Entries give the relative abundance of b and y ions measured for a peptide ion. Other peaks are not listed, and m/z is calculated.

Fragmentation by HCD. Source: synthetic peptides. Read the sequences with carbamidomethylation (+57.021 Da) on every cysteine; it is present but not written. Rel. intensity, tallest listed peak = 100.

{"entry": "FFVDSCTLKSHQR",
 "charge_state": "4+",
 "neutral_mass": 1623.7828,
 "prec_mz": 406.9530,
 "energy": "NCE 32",
 "ions": {"175.12": [37.99, "y1"], "220.62": [3.00, "y3++"], "264.14": [4.00, "y4++"], "295.14": [18.01, "b2"], "303.18": [37.99, "y2"], "328.19": [16.00, "y5++"], "372.86": [2.00, "y9+++"], "384.73": [13.00, "y6++"], "394.21": [2.00, "b3"], "435.25": [22.00, "y7++"], "440.24": [32.01, "y3"], "493.25": [2.00, "y12+++"], "515.27": [25.00, "y8++"], "527.27": [100.00, "y4"], "549.77": [7.00, "b9++"], "558.78": [54.00, "y9++"], "616.30": [93.99, "y10++"], "655.36": [68.99, "y5"], "665.83": [13.00, "y11++"], "768.45": [27.00, "y6"], "869.50": [25.00, "y7"], "1029.53": [4.00, "y8"]}}

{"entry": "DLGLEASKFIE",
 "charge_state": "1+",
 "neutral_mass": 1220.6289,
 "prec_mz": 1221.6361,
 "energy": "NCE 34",
 "ions": {"229.12": [14.00, "b2"], "286.14": [85.01, "b3"], "399.22": [36.01, "b4"], "408.21": [6.00, "y3"], "528.27": [43.99, "b5"], "536.31": [46.00, "y4"], "599.30": [50.00, "b6"], "623.34": [34.01, "y5"], "686.34": [32.01, "b7"], "694.38": [18.01, "y6"], "814.43": [18.01, "b8"], "823.42": [6.00, "y7"], "936.50": [2.00, "y8"], "961.50": [100.00, "b9"], "993.53": [4.00, "y9"], "1074.58": [34.01, "b10"], "1106.61": [4.00, "y10"]}}

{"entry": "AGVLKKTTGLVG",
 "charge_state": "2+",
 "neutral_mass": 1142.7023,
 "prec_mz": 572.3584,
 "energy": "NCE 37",
 "ions": {"129.07": [12.00, "b2"], "175.11": [68.02, "y2"], "228.13": [100.00, "b3"], "288.19": [2.00, "y3"], "341.22": [17.00, "b4"], "345.21": [7.00, "y4"], "400.26": [3.00, "b8++"], "428.77": [2.00, "b9++"], "458.79": [4.00, "y9++"], "469.31": [5.00, "b5"], "508.33": [1.00, "y10++"], "534.84": [3.00, "b11++"], "536.84": [3.00, "y11++"], "547.31": [1.00, "y6"], "597.41": [7.00, "b6"], "675.40": [12.00, "y7"], "698.46": [9.00, "b7"], "799.50": [4.00, "b8"], "803.50": [17.00, "y8"], "856.53": [9.00, "b9"], "916.58": [9.00, "y9"], "969.61": [26.00, "b10"]}}

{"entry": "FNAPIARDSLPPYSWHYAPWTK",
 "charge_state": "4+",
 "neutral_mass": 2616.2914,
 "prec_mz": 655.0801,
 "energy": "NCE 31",
 "ions": {"147.11": [24.00, "y1"], "248.16": [24.00, "y2"], "262.12": [100.00, "b2"], "333.16": [17.00, "b3"], "430.21": [1.00, "b4"], "434.24": [7.00, "y3"], "451.73": [21.00, "y7++"], "486.75": [1.00, "b9++"], "511.58": [15.00, "y12+++"], "531.29": [43.99, "y4"], "543.29": [4.00, "b5"], "544.77": [6.00, "y8++"], "588.29": [9.00, "y9++"], "591.82": [1.00, "b11++"], "602.33": [21.00, "y5"], "614.33": [1.00, "b6"], "640.34": [6.00, "b12++"], "668.66": [1.00, "y16+++"], "669.82": [2.00, "y10++"], "692.34": [6.00, "y17+++"], "718.34": [20.00, "y11++"], "730.04": [7.00, "y18+++"], "762.39": [49.00, "y19+++"], "765.39": [28.00, "y6"], "766.87": [62.99, "y12++"], "786.07": [32.01, "y20+++"], "823.41": [2.00, "y13++"], "824.08": [8.00, "y21+++"], "885.46": [2.00, "b8"], "902.45": [17.00, "y7"], "926.96": [1.00, "b16++"], "972.49": [3.00, "b9"], "1085.57": [5.00, "b10"], "1088.53": [6.00, "y8"], "1143.08": [2.00, "y19++"], "1175.56": [8.00, "y9"], "1338.63": [4.00, "y10"], "1435.68": [9.00, "y11"], "1532.73": [2.00, "y12"]}}

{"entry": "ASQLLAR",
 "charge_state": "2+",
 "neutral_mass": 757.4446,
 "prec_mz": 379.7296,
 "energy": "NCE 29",
 "ions": {"159.08": [17.00, "b2"], "175.12": [28.00, "y1"], "246.16": [34.01, "y2"], "287.14": [6.00, "b3"], "359.24": [64.01, "y3"], "400.22": [2.00, "b4"], "472.32": [100.00, "y4"], "600.38": [52.00, "y5"], "687.41": [16.00, "y6"]}}

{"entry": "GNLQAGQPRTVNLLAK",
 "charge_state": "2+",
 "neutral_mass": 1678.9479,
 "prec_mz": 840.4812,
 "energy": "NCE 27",
 "ions": {"147.11": [83.89, "y1"], "172.07": [38.72, "b2"], "218.15": [100.00, "y2"], "285.16": [38.72, "b3"], "331.23": [48.39, "y3"], "413.21": [16.13, "b4"], "444.32": [16.13, "y4"], "484.25": [22.58, "b5"], "558.36": [9.68, "y5"], "598.86": [12.90, "y11++"], "618.83": [38.72, "b12++"], "669.33": [22.58, "b7"], "675.37": [54.83, "b13++"], "698.41": [19.36, "y13++"], "731.91": [25.81, "b14++"], "754.95": [35.47, "y14++"], "767.43": [29.03, "b15++"], "1011.63": [80.66, "y9"], "1122.60": [19.36, "b11"], "1139.69": [12.90, "y10"], "1196.71": [58.06, "y11"], "1236.64": [22.58, "b12"], "1267.75": [45.17, "y12"], "1349.73": [38.72, "b13"], "1395.81": [19.36, "y13"], "1462.81": [80.66, "b14"], "1533.85": [54.83, "b15"]}}

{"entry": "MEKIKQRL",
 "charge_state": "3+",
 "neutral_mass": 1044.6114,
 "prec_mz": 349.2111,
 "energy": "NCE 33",
 "ions": {"132.10": [2.00, "y1"], "261.09": [1.00, "b2"], "272.68": [4.00, "y4++"], "288.20": [12.00, "y2"], "329.22": [4.00, "y5++"], "393.27": [15.00, "y6++"], "416.26": [48.00, "y3"], "457.79": [13.00, "y7++"], "544.36": [100.00, "y4"], "657.44": [70.02, "y5"], "785.54": [2.00, "y6"]}}

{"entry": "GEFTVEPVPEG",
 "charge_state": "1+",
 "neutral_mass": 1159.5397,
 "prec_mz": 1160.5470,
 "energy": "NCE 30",
 "ions": {"187.07": [6.00, "b2"], "205.08": [2.00, "y2"], "302.13": [100.00, "y3"], "334.14": [5.00, "b3"], "401.20": [3.00, "y4"], "435.19": [7.00, "b4"], "498.26": [10.00, "y5"], "534.26": [4.00, "b5"], "627.30": [4.00, "y6"], "663.30": [4.00, "b6"], "760.35": [4.00, "b7"], "859.42": [6.00, "b8"]}}

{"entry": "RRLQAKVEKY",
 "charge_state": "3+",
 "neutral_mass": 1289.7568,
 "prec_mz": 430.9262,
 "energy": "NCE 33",
 "ions": {"157.11": [3.00, "b2++"], "182.08": [37.01, "y1"], "277.68": [1.00, "b4++"], "310.18": [9.00, "y2"], "313.20": [4.00, "b5++"], "377.25": [52.98, "b6++"], "426.29": [7.00, "b3"], "426.78": [18.99, "b7++"], "439.22": [5.00, "y3"], "491.30": [100.00, "b8++"], "555.35": [40.99, "b9++"], "625.39": [6.00, "b5"], "753.48": [4.00, "b6"], "981.60": [2.00, "b8"]}}

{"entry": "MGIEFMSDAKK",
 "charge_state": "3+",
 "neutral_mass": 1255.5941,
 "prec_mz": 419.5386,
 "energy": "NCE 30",
 "ions": {"147.11": [18.99, "y1"], "173.63": [5.00, "y3++"], "189.07": [18.01, "b2"], "231.14": [2.00, "y4++"], "274.66": [10.00, "y5++"], "275.21": [16.00, "y2"], "302.15": [11.00, "b3"], "340.18": [7.00, "y6++"], "346.24": [31.01, "y3"], "413.71": [7.00, "y7++"], "431.20": [17.00, "b4"], "461.27": [21.00, "y4"], "478.23": [6.00, "y8++"], "548.30": [100.00, "y5"], "563.28": [10.00, "y10++"], "578.26": [6.00, "b5"], "679.34": [42.99, "y6"], "826.41": [42.99, "y7"], "955.46": [41.99, "y8"]}}

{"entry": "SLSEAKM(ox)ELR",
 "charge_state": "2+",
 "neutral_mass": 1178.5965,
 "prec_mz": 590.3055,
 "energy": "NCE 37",
 "ions": {"175.12": [45.21, "y1"], "201.12": [100.00, "b2"], "288.16": [24.66, "b3"], "288.20": [82.18, "y2"], "346.69": [9.59, "y5++"], "382.21": [26.03, "y6++"], "417.20": [4.11, "b4"], "417.25": [19.18, "y3"], "446.73": [5.48, "y7++"], "488.24": [4.11, "b5"], "490.25": [47.95, "y8++"], "546.79": [8.22, "y9++"], "564.28": [31.52, "y4"], "692.38": [23.29, "y5"], "763.41": [35.62, "y6"], "892.46": [15.06, "y7"], "979.49": [45.21, "y8"]}}

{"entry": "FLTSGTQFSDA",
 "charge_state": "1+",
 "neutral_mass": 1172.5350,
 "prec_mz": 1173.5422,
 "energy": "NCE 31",
 "ions": {"205.08": [32.32, "y2"], "261.16": [100.00, "b2"], "292.11": [14.14, "y3"], "362.21": [57.57, "b3"], "439.18": [73.73, "y4"], "506.26": [25.24, "b5"], "567.24": [25.24, "y5"], "607.31": [29.30, "b6"], "668.29": [13.13, "y6"], "735.37": [31.32, "b7"], "882.44": [19.19, "b8"], "1084.49": [13.13, "b10"]}}

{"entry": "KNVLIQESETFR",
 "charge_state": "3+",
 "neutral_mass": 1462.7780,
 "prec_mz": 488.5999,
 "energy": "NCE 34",
 "ions": {"175.12": [32.01, "y1"], "243.15": [10.00, "b2"], "284.69": [2.00, "b5++"], "320.16": [2.00, "y5++"], "322.19": [18.99, "y2"], "342.21": [25.00, "b3"], "348.72": [2.00, "b6++"], "413.25": [2.00, "b7++"], "423.24": [52.98, "y3"], "448.71": [1.00, "y7++"], "455.30": [100.00, "b4"], "552.28": [38.99, "y4"], "568.38": [56.98, "b5"], "639.31": [81.98, "y5"], "696.44": [10.00, "b6"], "768.35": [66.99, "y6"], "825.48": [3.00, "b7"], "896.41": [11.00, "y7"]}}

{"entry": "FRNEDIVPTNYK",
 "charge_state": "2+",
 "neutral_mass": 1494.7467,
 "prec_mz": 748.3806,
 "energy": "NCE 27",
 "ions": {"147.11": [9.00, "y1"], "304.18": [3.00, "b2"], "310.18": [16.00, "y2"], "424.22": [9.00, "y3"], "525.27": [3.00, "y4"], "547.26": [4.00, "b4"], "593.80": [2.00, "b10++"], "622.32": [75.00, "y5"], "662.29": [26.00, "b5"], "674.85": [1.00, "y11++"], "675.33": [6.00, "b11++"], "721.39": [8.00, "y6"], "775.37": [17.00, "b6"], "834.47": [12.00, "y7"], "874.44": [100.00, "b7"], "949.50": [3.00, "y8"], "971.49": [2.00, "b8"], "1072.54": [8.00, "b9"], "1186.59": [17.00, "b10"], "1192.58": [3.00, "y10"], "1349.65": [9.00, "b11"]}}